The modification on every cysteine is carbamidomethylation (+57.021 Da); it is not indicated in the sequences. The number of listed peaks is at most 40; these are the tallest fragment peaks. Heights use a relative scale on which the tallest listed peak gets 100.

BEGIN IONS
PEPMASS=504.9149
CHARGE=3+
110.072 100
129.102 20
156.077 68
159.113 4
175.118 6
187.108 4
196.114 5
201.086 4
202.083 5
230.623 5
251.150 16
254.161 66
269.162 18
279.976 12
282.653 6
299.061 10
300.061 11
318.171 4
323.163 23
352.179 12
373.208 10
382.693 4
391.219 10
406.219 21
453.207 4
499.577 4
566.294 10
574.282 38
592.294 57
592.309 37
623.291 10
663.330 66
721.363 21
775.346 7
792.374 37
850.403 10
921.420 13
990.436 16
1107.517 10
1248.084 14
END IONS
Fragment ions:
H immonium: 110.07
y1: 156.08
b3-H2O^2+: 187.11
b3^2+: 196.11
internal-AE: 201.09
internal-SN: 202.08
b4-H2O^2+: 230.62
y2-H2O: 251.15
b2: 254.16
y2: 269.16
b6-H2O^2+: 323.16
y6-H2O^2+: 352.18
b3-H2O: 373.21
b3: 391.22
y3: 406.22
internal-ESVH: 453.21
b5-H2O: 574.28
b5: 592.29
b6: 663.33
y6: 721.36
b7-NH3: 775.35
b7: 792.37
y7: 850.40
b8: 921.42
b9-H2O: 990.44
b10: 1107.52
ID: RPHSNAEESVHLH
Conf.: firm
PTMs: none | Precursor error: -0.0 ppm | Explained intensity: 81% | Protein: Calponin-homology (CH) domain-containing protein (NEMVEDRAFT_v1g239614, A7RNL3) | Position in protein: 2278-2290 | Taxon: Nematostella vectensis | Measured neutral mass: 1511.723 Da | Cleavage: one end was not made by the enzyme

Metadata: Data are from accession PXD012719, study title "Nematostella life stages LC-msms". The sample under study is from Nematostella vectensis. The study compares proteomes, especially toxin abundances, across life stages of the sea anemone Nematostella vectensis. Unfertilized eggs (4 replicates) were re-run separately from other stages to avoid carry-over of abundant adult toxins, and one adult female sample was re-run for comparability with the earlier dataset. Cleavage enzyme: trypsin. Instrument: Q Exactive. The peak lists were processed by MaxQuant, which moves fragments of known charge to their 1+ m/z.